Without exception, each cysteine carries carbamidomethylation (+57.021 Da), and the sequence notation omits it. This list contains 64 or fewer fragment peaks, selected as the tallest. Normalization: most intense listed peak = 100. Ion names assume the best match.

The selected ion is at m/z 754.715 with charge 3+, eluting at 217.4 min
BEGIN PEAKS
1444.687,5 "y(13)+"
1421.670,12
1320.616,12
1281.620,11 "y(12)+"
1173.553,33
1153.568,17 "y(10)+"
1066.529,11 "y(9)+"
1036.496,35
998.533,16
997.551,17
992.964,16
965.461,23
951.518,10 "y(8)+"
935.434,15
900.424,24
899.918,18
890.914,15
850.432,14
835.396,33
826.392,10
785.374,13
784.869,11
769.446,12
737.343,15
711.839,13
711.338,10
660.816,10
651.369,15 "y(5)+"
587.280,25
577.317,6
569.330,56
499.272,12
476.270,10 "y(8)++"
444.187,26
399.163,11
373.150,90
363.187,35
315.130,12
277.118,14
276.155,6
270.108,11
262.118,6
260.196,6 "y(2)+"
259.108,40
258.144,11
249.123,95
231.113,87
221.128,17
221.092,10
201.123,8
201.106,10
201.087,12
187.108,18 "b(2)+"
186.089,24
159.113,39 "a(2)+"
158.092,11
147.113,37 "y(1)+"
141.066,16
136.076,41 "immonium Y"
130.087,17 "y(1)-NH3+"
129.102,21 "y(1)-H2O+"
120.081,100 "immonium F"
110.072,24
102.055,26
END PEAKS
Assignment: SVFANSLVYGASDSNVYDLLK
Confidence in the match: 0.90
Theoretical neutral mass: 2261.1216 Da
Matched intensity: 25%
Backbone bonds with an ion: 9 of 20
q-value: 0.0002
Protein: Somatotropin (GH1, P01241)
Protein positions: 121-141
Stretches of unproven order: S1-V2, F3-V8, G10-A11, S14-V16, Y17-L19
Probable co-eluting peptide: EFNAETFTFHADICTLSEK, 3+, precursor 754.01. Ions: y(2)+ (276.155); b(2)+ (277.118); y(3)+ (363.187); y(5)+ (577.317); y(6)+ (737.343); y(7)+ (850.432); y(8)+ (965.461); y(9)+ (1036.496); y(10)+ (1173.553); y(11)+ (1320.616); y(12)+ (1421.670)

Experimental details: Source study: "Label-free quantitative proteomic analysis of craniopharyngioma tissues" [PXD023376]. The sample was prepared from Homo sapiens. Enzymatic digestion was performed using trypsin. Mass spectrometer Q Exactive Plus, fragmentation HCD.